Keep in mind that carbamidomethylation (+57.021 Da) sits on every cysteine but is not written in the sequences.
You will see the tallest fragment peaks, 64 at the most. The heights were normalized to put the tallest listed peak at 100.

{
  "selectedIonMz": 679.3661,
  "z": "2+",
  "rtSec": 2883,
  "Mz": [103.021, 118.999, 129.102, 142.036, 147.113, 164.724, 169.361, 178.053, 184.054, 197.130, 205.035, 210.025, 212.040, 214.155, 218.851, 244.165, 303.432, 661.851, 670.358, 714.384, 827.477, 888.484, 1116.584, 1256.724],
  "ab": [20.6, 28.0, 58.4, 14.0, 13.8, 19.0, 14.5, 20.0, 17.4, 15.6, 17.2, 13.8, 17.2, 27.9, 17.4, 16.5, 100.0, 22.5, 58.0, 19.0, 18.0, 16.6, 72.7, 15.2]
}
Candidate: QIGTMLNAREPK - probable, 90%
Elemental formula: C57H100N18O18S
Theoretical neutral mass: 1356.7184 Da
Share of listed intensity explained: 44%
Residues whose order the peaks leave open: Q1-I2, G3-M5, N7-E10
Fragment matches:
129.102: y1-H2O
147.113: y1
214.155: a2
244.165: y2
670.358: p-H2O++
714.384: y6
827.477: y7
1116.584: y10

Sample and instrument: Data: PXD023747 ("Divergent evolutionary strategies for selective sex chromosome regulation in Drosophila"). Sample species: Drosophila virilis. Conditions of this sample: treatment: FLAG pull-down of MSL2vir-FLAG; extract: anti-FLAG affinity purification, on-bead tryptic digest. Proteolytic enzyme: trypsin. MS instrument: Q Exactive HF | fragmentation: HCD.